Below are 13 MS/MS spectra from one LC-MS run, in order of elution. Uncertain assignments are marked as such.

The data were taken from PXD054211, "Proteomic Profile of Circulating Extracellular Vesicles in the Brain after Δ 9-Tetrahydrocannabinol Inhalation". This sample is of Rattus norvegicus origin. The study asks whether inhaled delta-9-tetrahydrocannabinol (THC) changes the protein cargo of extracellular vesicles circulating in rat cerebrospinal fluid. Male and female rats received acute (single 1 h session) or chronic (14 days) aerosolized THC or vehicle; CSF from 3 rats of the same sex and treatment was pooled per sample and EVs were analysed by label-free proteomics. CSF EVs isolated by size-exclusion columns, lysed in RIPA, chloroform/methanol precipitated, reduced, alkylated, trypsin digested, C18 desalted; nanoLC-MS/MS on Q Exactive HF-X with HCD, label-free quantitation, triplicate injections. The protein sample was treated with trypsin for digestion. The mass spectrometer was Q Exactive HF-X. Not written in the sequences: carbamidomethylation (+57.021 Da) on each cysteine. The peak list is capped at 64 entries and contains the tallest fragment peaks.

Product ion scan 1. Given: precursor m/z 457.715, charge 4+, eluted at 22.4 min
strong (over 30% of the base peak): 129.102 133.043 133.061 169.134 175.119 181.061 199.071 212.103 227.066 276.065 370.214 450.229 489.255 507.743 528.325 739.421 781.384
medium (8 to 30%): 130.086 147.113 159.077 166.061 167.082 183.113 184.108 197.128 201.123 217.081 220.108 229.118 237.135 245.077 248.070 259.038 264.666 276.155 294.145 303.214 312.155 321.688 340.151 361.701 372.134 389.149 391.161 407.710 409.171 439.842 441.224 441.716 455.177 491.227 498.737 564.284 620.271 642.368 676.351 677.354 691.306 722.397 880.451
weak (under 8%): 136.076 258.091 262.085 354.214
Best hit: KTTCEACPVGYREEK
Estimated confidence: fairly high
Formula: C75H122N22O27S2; Explained intensity: 18%; Bonds covered: 8 of 14; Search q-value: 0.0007
Peak identities: 133.043 = imm. C(cam), 129.102 = y1-H2O, 489.255 = y8++, 781.384 = y6, 147.113 = y1, 620.271 = b5, 130.086 = y1-NH3, 491.227 = b4, 691.306 = b6, 276.155 = y2, 880.451 = y7, 136.076 = imm. Y

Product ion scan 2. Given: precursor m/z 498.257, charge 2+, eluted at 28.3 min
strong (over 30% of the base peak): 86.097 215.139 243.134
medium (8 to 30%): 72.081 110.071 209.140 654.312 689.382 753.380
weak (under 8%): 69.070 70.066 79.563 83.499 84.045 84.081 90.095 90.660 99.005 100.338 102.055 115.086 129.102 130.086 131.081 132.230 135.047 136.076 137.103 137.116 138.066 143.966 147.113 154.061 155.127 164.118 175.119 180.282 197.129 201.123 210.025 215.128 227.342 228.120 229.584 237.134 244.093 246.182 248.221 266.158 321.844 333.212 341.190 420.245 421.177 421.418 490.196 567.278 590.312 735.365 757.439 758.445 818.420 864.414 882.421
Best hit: IEVSM(+15.99)SSVK
Estimated confidence: high
Formula: C41H74N10O16S; Explained intensity: 71%; Bonds covered: 8 of 8; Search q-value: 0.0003
Peak identities: 86.097 = imm. L/I, 215.139 = a2, 243.134 = b2, 689.382 = y7-CH4SO, 753.380 = y7, 654.312 = y6, 72.081 = imm. V, 818.420 = y8-CH4SO, 333.212 = y3, 102.055 = imm. E, 129.102 = y1-H2O, 84.081 = imm. K-NH3, 590.312 = y6-CH4SO, 882.421 = y8, 147.113 = y1, 420.245 = y4, 130.086 = y1-NH3, 84.045 = imm. E-H2O, 864.414 = y8-H2O, 735.365 = y7-H2O, 567.278 = y5, 246.182 = y2, 421.177 = VSM(+15.99)S internal

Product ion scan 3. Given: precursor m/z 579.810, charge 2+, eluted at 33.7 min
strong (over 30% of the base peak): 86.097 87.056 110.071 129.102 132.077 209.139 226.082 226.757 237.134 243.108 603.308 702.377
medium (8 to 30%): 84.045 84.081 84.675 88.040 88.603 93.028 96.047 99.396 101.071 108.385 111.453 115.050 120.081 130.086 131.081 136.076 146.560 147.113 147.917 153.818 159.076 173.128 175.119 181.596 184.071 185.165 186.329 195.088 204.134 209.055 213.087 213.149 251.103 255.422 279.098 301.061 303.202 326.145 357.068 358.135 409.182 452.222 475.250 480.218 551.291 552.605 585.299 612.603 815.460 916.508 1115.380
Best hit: NQTLVQDNVK
Estimated confidence: high
Formula: C48H83N15O18; Explained intensity: 42%; Bonds covered: 6 of 9; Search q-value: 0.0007
Peak identities: 86.097 = imm. L/I, 129.102 = y1-H2O, 243.108 = b2, 226.082 = b2-NH3, 87.056 = a1, 702.377 = y6, 603.308 = y5, 101.071 = imm. Q, 84.081 = imm. K-NH3, 147.113 = y1, 815.460 = y7, 88.040 = imm. D, 475.250 = y4, 916.508 = y8, 130.086 = y1-NH3, 326.145 = b3-H2O, 84.045 = imm. Q-NH3, 585.299 = y5-H2O, 358.135 = QDN internal

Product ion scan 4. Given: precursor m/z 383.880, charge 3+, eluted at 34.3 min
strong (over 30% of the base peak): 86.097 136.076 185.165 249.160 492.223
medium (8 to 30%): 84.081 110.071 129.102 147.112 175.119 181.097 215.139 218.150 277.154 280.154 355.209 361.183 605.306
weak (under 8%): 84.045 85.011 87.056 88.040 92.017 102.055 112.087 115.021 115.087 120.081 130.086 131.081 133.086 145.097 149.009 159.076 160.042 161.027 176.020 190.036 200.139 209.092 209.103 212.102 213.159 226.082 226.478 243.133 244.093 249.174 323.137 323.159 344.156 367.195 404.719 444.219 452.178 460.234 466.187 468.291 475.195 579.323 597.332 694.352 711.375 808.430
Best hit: VIEPNEIHAK
Estimated confidence: high
Formula: C51H84N14O16; Explained intensity: 33%; Bonds covered: 8 of 9; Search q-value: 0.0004
Peak identities: 86.097 = imm. L/I, 185.165 = a2, 84.081 = imm. K-NH3, 129.102 = y1-H2O, 355.209 = y3, 147.112 = y1, 218.150 = y2, 110.071 = imm. H, 102.055 = imm. E, 130.086 = y1-NH3, 213.159 = b2, 404.719 = y7++, 711.375 = y6, 84.045 = imm. E-H2O, 468.291 = y4, 808.430 = y7, 87.056 = imm. N, 200.139 = y2-H2O, 579.323 = y5-H2O, 597.332 = y5, 460.234 = y8-H2O++, 694.352 = y6-NH3

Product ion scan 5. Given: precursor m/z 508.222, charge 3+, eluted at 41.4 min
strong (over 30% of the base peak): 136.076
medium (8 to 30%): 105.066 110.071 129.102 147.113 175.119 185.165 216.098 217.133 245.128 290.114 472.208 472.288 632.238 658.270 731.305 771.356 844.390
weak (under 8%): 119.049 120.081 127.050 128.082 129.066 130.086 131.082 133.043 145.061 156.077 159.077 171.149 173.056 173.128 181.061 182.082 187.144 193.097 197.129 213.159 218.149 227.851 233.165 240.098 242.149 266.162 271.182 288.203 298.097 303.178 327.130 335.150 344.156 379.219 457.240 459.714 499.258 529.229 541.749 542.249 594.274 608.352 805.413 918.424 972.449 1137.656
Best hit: DGYSQQIVCHCR
Estimated confidence: high
Formula: C61H95N21O21S2; Explained intensity: 53%; Bonds covered: 9 of 11; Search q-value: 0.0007
Peak identities: 136.076 = imm. Y, 731.305 = y5, 632.238 = y4, 175.119 = y1, 216.098 = SQ internal, 110.071 = imm. H, 844.390 = y6, 472.208 = y3, 185.165 = IV-CO internal, 145.061 = a2, 335.150 = y2, 972.449 = y7, 344.156 = SQQ internal, 542.249 = y8-NH3++, 173.056 = b2, 594.274 = y9++, 242.149 = QI internal, 457.240 = SQQI internal, 133.043 = imm. C(cam), 213.159 = IV internal, 298.097 = CH internal

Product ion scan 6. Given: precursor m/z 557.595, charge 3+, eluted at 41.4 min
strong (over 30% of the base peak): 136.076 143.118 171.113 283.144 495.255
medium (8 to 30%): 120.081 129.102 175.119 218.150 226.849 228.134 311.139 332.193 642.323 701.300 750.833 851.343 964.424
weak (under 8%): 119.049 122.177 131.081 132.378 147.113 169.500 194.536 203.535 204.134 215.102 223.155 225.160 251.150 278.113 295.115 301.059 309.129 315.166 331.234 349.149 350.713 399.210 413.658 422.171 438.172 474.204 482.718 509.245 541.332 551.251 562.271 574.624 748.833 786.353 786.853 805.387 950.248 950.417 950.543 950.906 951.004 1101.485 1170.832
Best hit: VAVDGQHICEYSHR
Estimated confidence: high
Formula: C70H107N23O23S; Explained intensity: 48%; Bonds covered: 9 of 13; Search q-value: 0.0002
Peak identities: 136.076 = imm. Y, 143.118 = a2, 171.113 = b2, 851.343 = y6, 175.119 = y1, 964.424 = y7, 701.300 = y11++, 750.833 = y12++, 551.251 = y8++, 1101.485 = y8, 562.271 = y4, 786.853 = y13++ iso1, 399.210 = y3, 223.155 = HI-CO internal, 251.150 = HI internal, 438.172 = DGQH internal, 748.833 = b13++, 215.102 = VD internal, 786.353 = y13++, 474.204 = y7-NH3++, 482.718 = y7++

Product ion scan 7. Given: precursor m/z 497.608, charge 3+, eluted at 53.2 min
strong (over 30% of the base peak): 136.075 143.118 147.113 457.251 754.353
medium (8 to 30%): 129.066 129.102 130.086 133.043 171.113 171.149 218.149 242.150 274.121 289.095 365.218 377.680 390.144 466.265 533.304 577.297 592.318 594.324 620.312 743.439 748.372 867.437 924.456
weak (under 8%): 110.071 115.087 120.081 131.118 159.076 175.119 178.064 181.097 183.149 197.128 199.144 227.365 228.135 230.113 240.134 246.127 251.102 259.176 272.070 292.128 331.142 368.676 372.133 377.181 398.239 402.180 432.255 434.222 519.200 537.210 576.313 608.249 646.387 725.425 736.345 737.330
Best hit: RATQYQPLTASVR
Estimated confidence: high
Formula: C64H107N21O20; Explained intensity: 21%; Bonds covered: 7 of 12; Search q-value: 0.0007
Peak identities: 136.075 = imm. Y, 457.251 = b4, 743.439 = y7, 533.304 = y5, 620.312 = b5, 748.372 = b6, 592.318 = a5, 175.119 = y1, 646.387 = y6, 432.255 = y4, 725.425 = y7-H2O

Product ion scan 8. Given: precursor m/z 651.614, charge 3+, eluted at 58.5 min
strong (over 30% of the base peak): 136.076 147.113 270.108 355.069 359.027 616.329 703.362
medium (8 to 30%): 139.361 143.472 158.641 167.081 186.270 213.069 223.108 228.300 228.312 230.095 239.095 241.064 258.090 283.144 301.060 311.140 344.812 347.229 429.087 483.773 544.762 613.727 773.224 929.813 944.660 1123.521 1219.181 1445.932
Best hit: CPCFHQGEAYSPGDTVK
Estimated confidence: fairly high
Formula: C83H121N23O28S2; Explained intensity: 45%; Bonds covered: 6 of 16; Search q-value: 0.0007
Peak identities: 136.076 = imm. Y, 616.329 = y6, 703.362 = y7, 270.108 = PGD internal, 147.113 = y1, 347.229 = y3, 230.095 = a2, 258.090 = b2, 1123.521 = y11

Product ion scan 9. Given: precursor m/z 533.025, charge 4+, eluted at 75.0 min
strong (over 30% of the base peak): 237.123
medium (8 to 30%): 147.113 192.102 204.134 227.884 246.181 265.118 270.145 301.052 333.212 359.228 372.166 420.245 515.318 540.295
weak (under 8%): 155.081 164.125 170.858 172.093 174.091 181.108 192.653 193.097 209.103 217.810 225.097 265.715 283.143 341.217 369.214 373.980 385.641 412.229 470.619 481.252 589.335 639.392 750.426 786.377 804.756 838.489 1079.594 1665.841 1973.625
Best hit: TYFSHIDVSPGSAQVKAHGK
Estimated confidence: fairly high
Formula: C95H145N27O29; Explained intensity: 52%; Bonds covered: 7 of 19; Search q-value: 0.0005
Peak identities: 237.123 = a2, 147.113 = y1, 204.134 = y2, 540.295 = y11++, 372.166 = FSH internal, 265.118 = b2, 412.229 = y4, 639.392 = y6, 1079.594 = y11, 225.097 = SH internal, 209.103 = AH internal, 838.489 = y8, 786.377 = b15-H2O++, 155.081 = PG internal, 750.426 = y7-NH3, 181.108 = AH-CO internal

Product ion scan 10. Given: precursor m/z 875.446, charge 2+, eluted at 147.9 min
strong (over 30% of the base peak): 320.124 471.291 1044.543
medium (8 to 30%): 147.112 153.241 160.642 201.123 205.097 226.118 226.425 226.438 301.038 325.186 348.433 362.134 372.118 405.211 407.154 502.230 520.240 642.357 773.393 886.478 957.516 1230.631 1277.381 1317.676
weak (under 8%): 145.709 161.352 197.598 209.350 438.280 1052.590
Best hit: FGDLSSVSAIMGNPQVK
Estimated confidence: high
Formula: C76H124N20O25S; Explained intensity: 70%; Bonds covered: 11 of 16; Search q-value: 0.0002
Peak identities: 320.124 = b3, 471.291 = y4, 1044.543 = y10, 642.357 = y6, 773.393 = y7, 957.516 = y9, 886.478 = y8, 201.123 = LS internal, 325.186 = PQV internal, 226.118 = PQ internal, 205.097 = b2, 1317.676 = y13, 147.112 = y1, 502.230 = b5-H2O, 1230.631 = y12, 520.240 = b5

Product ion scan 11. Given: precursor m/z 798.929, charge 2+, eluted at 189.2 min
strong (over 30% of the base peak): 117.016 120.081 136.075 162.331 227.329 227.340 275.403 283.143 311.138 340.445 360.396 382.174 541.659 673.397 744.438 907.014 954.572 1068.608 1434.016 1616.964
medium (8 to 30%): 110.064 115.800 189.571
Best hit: FYAFNPLAGGLLTGR
Estimated confidence: fairly high
Formula: C76H113N19O19; Explained intensity: 53%; Bonds covered: 6 of 14; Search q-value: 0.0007
Peak identities: 954.572 = y10, 311.138 = b2, 283.143 = a2, 673.397 = y7, 120.081 = imm. F, 1068.608 = y11, 136.075 = imm. Y, 744.438 = y8, 382.174 = b3

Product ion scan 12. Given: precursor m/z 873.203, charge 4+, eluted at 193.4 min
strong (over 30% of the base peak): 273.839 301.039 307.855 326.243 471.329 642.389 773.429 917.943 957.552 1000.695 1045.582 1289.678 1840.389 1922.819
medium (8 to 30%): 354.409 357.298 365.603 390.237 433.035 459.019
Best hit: LLVVYPWTQRYFDSFGDLSSASAIMGNPKVK
Estimated confidence: low
Peak identities: 326.243 = b3, 773.429 = y7, 471.329 = y4, 957.552 = y9, 642.389 = y6, 1289.678 = y13

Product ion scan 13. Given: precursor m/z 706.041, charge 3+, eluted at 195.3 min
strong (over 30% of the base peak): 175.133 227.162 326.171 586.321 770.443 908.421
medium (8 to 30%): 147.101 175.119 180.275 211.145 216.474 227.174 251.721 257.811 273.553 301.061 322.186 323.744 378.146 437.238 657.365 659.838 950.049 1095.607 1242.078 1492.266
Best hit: LPFLDIAPLDIGGTNQEFR
Estimated confidence: fairly high
Formula: C97H150N24O29; Explained intensity: 45%; Bonds covered: 7 of 18; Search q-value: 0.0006
Peak identities: 908.421 = y8, 326.171 = PLD internal, 770.443 = b7, 586.321 = b5, 322.186 = y2, 175.119 = y1, 211.145 = b2, 1095.607 = b10